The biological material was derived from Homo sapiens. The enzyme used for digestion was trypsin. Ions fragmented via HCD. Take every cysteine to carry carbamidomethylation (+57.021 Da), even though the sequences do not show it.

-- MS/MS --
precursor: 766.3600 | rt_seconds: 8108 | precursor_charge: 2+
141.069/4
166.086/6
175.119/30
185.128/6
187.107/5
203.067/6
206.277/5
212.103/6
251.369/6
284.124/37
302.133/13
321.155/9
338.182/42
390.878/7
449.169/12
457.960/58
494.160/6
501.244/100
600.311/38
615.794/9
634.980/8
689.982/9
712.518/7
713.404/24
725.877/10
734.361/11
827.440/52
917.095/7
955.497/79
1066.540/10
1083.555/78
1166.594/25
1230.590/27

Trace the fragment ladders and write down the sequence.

Precursor record: m/z 766.3600 | charge 2+ | neutral mass 1530.705 Da.

The y-ion series, read from the C-terminus, with a start of 19.018 (water plus a proton):
y1 175.119: +156.101 = R
y2 338.182: +163.063 = Y
y3 501.244: +163.062 = Y
y4 600.311: +99.067 = V
y5 713.404: +113.093 = L/I
y6 827.440: +114.036 = N
y7 955.497: +128.057 = Q
y8 1083.555: +128.058 = Q
y9 1230.590: +147.035 = M(+15.99)
Step from the final y ion to the whole peptide (MH+): 301.12 = a gap that could be D + W

b series, read from the N-terminus, beginning at a proton (1.007):
b2 203.067: +202.060 = a gap that could be A + M, or D + S
b3 302.133: +99.066 = V
b4 449.169: +147.036 = M(+15.99)

Reading, N- to C-terminus: <gap 202.060>VM[+15.9949]QQNLVYYR (unresolved stretches are given as masses). Each L may be isoleucine.

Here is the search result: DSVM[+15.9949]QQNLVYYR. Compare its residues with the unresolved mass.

DS accounts for the 202.060 gap (calc. 202.059).
Peptide mass: 1530.714 Da (calculated).

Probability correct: 90%
Explained peaks:
* 501.244 = y3
* 955.497 = y7
* 1083.555 = y8
* 827.440 = y6
* 338.182 = y2
* 600.311 = y4
* 284.124 = b3-18
* 175.119 = y1
* 1230.590 = y9
* 1166.594 = y9-64
* 713.404 = y5
* 302.133 = b3
* 449.169 = b4
* 734.361 = precursor-64^2+
* 1066.540 = y8-17
* 615.794 = y9^2+
* 321.155 = y2-17
* 203.067 = b2
* 187.107 = int. SV